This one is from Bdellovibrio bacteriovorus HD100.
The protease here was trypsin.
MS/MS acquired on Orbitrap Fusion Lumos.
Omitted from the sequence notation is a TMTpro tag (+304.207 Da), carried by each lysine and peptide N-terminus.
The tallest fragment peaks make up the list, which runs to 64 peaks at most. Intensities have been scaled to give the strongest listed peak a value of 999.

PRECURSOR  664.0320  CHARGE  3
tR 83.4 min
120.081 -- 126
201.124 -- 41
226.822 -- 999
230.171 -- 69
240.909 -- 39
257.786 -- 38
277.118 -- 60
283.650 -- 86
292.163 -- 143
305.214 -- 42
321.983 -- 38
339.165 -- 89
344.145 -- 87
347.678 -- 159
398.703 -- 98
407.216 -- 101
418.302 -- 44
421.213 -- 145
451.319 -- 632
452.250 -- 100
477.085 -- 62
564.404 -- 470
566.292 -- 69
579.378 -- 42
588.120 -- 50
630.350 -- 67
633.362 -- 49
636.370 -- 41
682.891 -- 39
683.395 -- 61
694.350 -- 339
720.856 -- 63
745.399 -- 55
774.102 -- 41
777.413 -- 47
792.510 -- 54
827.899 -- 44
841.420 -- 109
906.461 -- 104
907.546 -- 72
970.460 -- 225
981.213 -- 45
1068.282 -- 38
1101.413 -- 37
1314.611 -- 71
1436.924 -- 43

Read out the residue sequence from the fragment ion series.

With m/z 664.0320 and charge 3+, the precursor has a neutral mass of 1989.074 Da.

y fragments, read from the C-terminus, starting with one water and one proton (19.018):
y1 451.319: +432.301 = K(+304.21)
y2 564.404: +113.085 = L/I
y4 792.510: +228.106 = a gap that could be D + L/I, or E + V, or M + P
y5 907.546: +115.036 = D
What is left from the last y ion to MH+: 1082.54 = a gap, not read here

b-ion series, N-terminus onward, starting at 1.007 (a proton):
b1 452.250: +451.243 = M(+15.99) with the terminal +304.21
b2 566.292: +114.042 = N
b3 694.350: +128.058 = Q
b4 841.420: +147.070 = F
b5 970.460: +129.040 = E

Across the two ladders, b 970.460 to the complement of y 907.546: 113.08 = L/I

Combined: M(+15.99)NQFELD[gap 228.106]LK. These steps give only the mass of each gap. L is written for L/I.

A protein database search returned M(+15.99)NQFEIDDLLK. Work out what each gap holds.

228.106 Da is DL, whose residues add up to 228.111.
The peptide's calculated mass is 1989.074 Da.

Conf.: 0.99
Assigned peaks:
m/z 120.081: imm F
m/z 277.118: int. FE
m/z 305.214: tag ion
m/z 344.145: int. IDD
m/z 451.319: y1
m/z 452.250: b1
m/z 564.404: y2
m/z 566.292: b2
m/z 630.350: b3-CH4SO
m/z 694.350: b3
m/z 792.510: y4
m/z 841.420: b4
m/z 906.461: b5-CH4SO
m/z 907.546: y5
m/z 970.460: b5